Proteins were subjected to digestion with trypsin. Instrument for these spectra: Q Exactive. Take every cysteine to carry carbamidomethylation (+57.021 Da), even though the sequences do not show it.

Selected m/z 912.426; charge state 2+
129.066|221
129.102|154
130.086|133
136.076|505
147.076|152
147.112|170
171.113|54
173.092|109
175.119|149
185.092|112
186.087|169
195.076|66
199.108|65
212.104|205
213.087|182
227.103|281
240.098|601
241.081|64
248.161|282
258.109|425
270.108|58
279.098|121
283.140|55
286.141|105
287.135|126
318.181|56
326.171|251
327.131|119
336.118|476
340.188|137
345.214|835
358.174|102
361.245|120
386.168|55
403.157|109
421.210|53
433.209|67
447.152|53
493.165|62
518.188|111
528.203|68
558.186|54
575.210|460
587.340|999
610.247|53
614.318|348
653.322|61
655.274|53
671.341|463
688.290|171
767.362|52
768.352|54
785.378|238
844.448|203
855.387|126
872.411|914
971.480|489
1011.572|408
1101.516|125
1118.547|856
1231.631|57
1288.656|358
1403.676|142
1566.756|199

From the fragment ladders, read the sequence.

The precursor has m/z 912.426 and charge 2+, which gives a neutral mass of 1822.837 Da.

The y-ion series, read from the C-terminus, with a start of 19.018 (water plus a proton):
y1 147.112: +128.094 = K
y2 248.161: +101.049 = T
y3 345.214: +97.053 = P
y? 614.318: +269.104 = an unread stretch
y? 671.341: +57.023 = G
y? 785.378: +114.037 = N
y? 872.411: +87.033 = S
y? 971.480: +99.069 = V
y? 1118.547: +147.067 = F
y? 1231.631: +113.084 = L/I
y? 1288.656: +57.025 = G
y? 1403.676: +115.020 = D
y? 1566.756: +163.080 = Y
From the final y ion to the whole peptide (MH+): 257.09 = a gap that could be C(+57.02) + P, or E + Q

Putting the steps together: [gap 257.09]YDGLFVSNG[gap 269.104]PTK. This is not a full sequence. Each L may be isoleucine.

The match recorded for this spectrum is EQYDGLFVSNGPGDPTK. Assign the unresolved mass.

- EQ: calculated 257.101, observed 257.09
- PGD: calculated 269.101, observed 269.104
Whole peptide: calculated 1822.837 Da, measured 1822.837.

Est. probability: 99%
Assigned peaks:
129.102	y1-H2O
130.086	y1-NH3
136.076	imm. Y
147.112	y1
171.113	internal GL
185.092	internal DP-CO
199.108	internal PT
212.104	internal GPG
213.087	internal DP
240.098	b2-H2O
241.081	b2-NH3
248.161	y2
258.109	b2
270.108	internal PGD
279.098	internal YD
286.141	internal DGL
318.181	internal GLF
327.131	internal GPGD
336.118	internal YDG
345.214	y3
403.157	b3-H2O
433.209	internal DGLF
518.188	b4-H2O
575.210	b5-H2O
614.318	y6
653.322	y7-H2O
671.341	y7
688.290	b6-H2O
767.362	y8-H2O
768.352	y8-NH3
785.378	y8
855.387	y9-NH3
872.411	y9
971.480	y10
1101.516	y11-NH3
1118.547	y11
1231.631	y12
1288.656	y13
1403.676	y14
1566.756	y15
Apparently also in the isolation window: TANAEANPNAM(+15.99)ETDEM(+15.99)PDLVPEITK [z=3] - b2 173.092, b3 287.135, b4 358.174, y3 361.245, y5 587.340, y9 1011.572